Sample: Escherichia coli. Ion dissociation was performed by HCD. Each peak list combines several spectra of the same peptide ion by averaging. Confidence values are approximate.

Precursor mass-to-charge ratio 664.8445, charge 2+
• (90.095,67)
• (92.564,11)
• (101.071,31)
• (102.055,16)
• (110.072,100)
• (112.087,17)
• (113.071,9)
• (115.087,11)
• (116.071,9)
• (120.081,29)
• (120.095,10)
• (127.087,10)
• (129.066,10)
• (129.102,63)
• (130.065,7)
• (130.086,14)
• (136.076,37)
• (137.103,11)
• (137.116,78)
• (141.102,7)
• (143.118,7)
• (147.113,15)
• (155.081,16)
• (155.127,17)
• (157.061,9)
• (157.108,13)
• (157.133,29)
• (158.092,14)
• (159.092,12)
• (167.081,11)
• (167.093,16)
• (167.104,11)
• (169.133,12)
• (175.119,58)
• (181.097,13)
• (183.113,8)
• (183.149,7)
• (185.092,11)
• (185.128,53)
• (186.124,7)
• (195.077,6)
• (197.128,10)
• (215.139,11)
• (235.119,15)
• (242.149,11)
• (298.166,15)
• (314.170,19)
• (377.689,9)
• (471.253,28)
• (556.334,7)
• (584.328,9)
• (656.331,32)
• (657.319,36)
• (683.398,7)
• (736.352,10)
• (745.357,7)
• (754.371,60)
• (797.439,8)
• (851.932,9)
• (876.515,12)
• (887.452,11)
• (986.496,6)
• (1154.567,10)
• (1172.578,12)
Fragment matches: {"y1 +R": 175.119, "y6": 745.357, "y8 +QI": 986.496, "y9 +W": 1172.578, "b4": 584.328, "b5 +V": 683.398, "b6 +N": 797.439, "b9 +QND": 1154.567, "y1-H2O": 157.108, "y1-NH3": 158.092, "a4": 556.334, "precursor-NH3++": 656.331, "immonium Q": 101.071, "immonium R-NH3": 112.087, "immonium W": 159.092}
Peptide call: RWQIVNQNDR (confidence 0.99)
Modifications: none; Molecular formula: C56H89N21O17; Monoisotopic mass: 1327.6745 Da; Matched intensity: 20%; Backbone bonds with an ion: 6 of 9; Protein: Aldose 1-epimerase (galM, P0A9C3); Location: 114-123; Protein's organism: Escherichia coli